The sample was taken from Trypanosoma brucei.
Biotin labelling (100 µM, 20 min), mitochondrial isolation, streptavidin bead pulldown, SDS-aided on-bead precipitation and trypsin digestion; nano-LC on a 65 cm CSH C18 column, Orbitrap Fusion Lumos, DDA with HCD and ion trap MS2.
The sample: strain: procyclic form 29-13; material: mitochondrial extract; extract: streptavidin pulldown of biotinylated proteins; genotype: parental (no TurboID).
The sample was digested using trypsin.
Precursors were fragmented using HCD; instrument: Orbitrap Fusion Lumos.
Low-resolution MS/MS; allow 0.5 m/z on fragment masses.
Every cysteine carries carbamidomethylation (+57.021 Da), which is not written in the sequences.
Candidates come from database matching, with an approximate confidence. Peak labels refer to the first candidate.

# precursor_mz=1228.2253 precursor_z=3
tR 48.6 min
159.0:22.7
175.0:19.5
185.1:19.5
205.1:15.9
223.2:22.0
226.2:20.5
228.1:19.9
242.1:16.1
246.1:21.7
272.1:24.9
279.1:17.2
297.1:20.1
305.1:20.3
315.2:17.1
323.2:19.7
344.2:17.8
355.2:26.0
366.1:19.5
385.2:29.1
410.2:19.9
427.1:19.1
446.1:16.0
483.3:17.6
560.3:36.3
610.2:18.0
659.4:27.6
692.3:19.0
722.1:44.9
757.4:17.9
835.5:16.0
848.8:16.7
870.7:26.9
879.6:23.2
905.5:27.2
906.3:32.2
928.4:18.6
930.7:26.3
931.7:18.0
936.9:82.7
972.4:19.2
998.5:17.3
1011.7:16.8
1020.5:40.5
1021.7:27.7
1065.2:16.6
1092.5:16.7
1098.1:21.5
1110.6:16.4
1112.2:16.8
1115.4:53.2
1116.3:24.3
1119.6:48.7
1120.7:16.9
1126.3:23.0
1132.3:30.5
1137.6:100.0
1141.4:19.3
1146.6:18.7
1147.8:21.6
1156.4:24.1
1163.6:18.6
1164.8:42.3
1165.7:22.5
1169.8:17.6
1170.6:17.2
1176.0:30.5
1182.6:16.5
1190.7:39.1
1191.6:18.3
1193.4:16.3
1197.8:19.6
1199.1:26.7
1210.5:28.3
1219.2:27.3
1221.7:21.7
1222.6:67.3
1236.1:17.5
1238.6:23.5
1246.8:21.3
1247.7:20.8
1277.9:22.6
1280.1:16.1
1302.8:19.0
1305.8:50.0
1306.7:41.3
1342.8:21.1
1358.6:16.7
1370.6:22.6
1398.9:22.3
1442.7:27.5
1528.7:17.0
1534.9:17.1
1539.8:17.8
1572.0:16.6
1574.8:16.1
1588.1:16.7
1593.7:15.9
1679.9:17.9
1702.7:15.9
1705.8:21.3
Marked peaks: y(2) +PR 272.1; y(5) +YWA 692.3; y(7) +VN 905.5; y(8) +D 1020.5; y(9) +V 1119.6; y(9)²⁺ 560.3; y(10) +A 1190.7; y(11) +D 1305.8; y(12) +H 1442.7; y(12)²⁺ 722.1; y(13)²⁺ +A 757.4; y(15)²⁺ +N(+0.98)E 879.6; y(16)²⁺ +D 936.9; y(17)²⁺ +A 972.4; y(20)²⁺ +GDN 1115.4; y(21)²⁺ +V 1164.8; y(22)²⁺ +L 1221.7; y(27)²⁺ 1528.7; y(30)²⁺ +PQE 1705.8; y(30)³⁺ 1137.6; y(31)³⁺ +N 1176.0; b(9) 998.5; b(16)²⁺ 870.7; b(17)²⁺ +A 906.3; b(21)-H2O²⁺ 1112.2; prec-H2O³⁺ 1222.6; y(8) 13C 1021.7; y(9) 13C 1120.7; y(10) 13C 1191.6; y(11) 13C 1306.7
Proposed sequence: SANPQEKNENELVGDNADN(+0.98)EAHDAVDVNYWAPR
Estimated confidence: likely, 80%
Next best: SANPQEKNENELVGDN(+0.98)ADNEAHDAVDVNYWAPR - long shot, 10%
The peaks do not settle the modification site.
Protein: Aquaglyceroporin-1 (AQP1, Q6ZXT4)
Location: 43-75
Observed mass: 3681.654 Da